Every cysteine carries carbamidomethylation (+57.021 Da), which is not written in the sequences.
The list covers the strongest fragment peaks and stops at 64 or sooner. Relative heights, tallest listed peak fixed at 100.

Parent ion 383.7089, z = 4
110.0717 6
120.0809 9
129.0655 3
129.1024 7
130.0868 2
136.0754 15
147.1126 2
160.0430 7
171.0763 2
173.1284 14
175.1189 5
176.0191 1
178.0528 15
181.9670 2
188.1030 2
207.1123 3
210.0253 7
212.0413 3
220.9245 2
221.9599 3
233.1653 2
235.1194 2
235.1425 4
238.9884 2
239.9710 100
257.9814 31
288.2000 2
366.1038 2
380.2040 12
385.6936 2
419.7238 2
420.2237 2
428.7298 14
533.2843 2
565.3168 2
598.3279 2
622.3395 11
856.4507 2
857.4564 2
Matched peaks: 175.1189 y1 +R; 565.3168 y5; 622.3395 y6 +G; 380.2040 y7^2+ +H; 856.4507 y8 +P; 428.7298 y8^2+; 188.1030 a2; 110.0717 imm H; 120.0809 imm F; 857.4564 y8 iso1
Proposed peptide: NTTVFLPHGPGHVR
P(correct): 90%
Share of listed intensity explained: 21%
Cleavages seen: 5 of 13
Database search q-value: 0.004
Taxon: Arabidopsis thaliana
Measured neutral mass: 1530.806 Da
Residues whose order the peaks leave open: N1-L6, P10-V13

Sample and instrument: The origin of the sample is Arabidopsis thaliana. The sample: strain: Col-0; material: flower buds. Cleaved with trypsin. The mass spectrometer was Q Exactive.